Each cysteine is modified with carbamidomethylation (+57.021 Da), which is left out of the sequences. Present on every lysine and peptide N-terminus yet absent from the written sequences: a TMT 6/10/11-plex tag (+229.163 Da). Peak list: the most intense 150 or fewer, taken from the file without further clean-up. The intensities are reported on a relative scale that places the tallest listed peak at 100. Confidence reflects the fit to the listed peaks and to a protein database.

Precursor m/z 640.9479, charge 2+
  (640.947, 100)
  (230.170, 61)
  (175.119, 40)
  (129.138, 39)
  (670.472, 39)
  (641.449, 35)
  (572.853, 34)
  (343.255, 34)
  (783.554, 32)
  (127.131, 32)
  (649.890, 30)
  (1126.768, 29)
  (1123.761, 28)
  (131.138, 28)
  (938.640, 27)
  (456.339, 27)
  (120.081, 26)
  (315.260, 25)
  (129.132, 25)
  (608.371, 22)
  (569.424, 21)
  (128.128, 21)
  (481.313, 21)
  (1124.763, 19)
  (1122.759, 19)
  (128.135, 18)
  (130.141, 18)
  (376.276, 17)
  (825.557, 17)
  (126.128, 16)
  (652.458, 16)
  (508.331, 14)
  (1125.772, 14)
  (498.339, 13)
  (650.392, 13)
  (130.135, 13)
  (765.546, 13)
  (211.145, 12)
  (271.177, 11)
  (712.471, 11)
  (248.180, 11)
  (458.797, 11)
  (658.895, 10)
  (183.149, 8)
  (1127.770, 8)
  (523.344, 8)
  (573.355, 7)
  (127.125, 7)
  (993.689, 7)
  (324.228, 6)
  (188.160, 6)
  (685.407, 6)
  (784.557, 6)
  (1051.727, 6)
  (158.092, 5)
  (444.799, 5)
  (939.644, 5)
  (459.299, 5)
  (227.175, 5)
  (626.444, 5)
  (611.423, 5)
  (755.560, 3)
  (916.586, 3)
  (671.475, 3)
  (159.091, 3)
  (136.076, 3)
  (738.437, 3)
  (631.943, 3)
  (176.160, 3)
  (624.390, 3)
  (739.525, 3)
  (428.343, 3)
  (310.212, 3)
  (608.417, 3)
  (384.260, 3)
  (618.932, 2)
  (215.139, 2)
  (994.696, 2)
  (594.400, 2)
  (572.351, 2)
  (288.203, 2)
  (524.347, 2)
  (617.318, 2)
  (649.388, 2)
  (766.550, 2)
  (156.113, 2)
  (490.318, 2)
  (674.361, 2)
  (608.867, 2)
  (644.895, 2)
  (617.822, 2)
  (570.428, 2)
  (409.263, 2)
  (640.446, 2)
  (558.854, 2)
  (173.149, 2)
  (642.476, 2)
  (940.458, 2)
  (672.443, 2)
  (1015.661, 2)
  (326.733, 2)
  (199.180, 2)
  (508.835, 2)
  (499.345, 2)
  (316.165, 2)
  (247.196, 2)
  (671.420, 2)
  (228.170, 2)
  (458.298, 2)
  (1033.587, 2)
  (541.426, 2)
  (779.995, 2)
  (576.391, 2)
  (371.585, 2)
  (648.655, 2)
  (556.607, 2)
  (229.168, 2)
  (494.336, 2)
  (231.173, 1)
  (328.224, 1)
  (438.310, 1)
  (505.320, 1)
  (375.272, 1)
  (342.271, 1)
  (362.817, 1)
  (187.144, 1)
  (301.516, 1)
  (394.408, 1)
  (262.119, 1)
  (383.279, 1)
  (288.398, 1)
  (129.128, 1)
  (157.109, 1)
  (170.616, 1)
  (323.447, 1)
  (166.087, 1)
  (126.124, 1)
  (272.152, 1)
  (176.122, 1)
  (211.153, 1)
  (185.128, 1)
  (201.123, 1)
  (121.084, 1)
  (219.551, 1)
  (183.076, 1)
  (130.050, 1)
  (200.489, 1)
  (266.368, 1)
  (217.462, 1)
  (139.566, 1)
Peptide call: LLLTLPLLR, probability 0.99
Modifications: only the fixed ones; Formula: C59[13C]4H114N13[15N]O13; Monoisotopic mass: 1279.8794 Da; Error: +1.4 ppm; Explained intensity: 65%
Matched peaks:
  175.119 y1
  288.203 y2
  498.339 y4
  611.423 y5
  712.471 y6
  825.557 y7
  938.640 y8
  343.255 b1
  456.339 b2
  569.424 b3
  670.472 b4
  783.554 b5
  993.689 b7
  157.109 y1-H2O
  158.092 y1-NH3
  271.177 y2-NH3
  383.279 y3-H2O
  384.260 y3-NH3
  481.313 y4-NH3
  594.400 y5-NH3
  652.458 b4-H2O
  765.546 b5-H2O
  315.260 a1
  428.343 a2
  541.426 a3
  642.476 a4
  755.560 a5
  631.943 parent-H2O++
  640.947 parent++
  183.149 internal LP-CO
  187.144 internal LT-CO
  199.180 internal LL-CO
  211.145 internal LP
  215.139 internal LT
  227.175 internal LL
  310.212 internal LLT-H2O
  324.228 internal LPL
  328.224 internal LLT
  230.170 intact tag
  126.124 reporter
  126.128 reporter
  127.125 reporter
  127.131 reporter
  128.128 reporter
  128.135 reporter
  129.128 reporter
  129.132 reporter
  129.138 reporter
  130.135 reporter
  130.141 reporter
  131.138 reporter
  176.122 y1 isotope
  231.173 intact tag isotope
  499.345 y4 isotope
  570.428 b3 isotope
  641.449 parent++ isotope
  671.475 b4 isotope
  766.550 b5-H2O isotope
  784.557 b5 isotope
  939.644 y8 isotope
  994.696 b7 isotope

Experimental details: Sampled organism(s): Homo sapiens. Conditions of this sample: material: lung tissue; clinical group: never-smoker lung adenocarcinoma without EGFR or ALK alteration; extract: tryptic peptides, high-pH reversed-phase fraction, global proteome; fraction: 21. Proteins were cut into peptides with trypsin. Acquired on Q Exactive with HCD.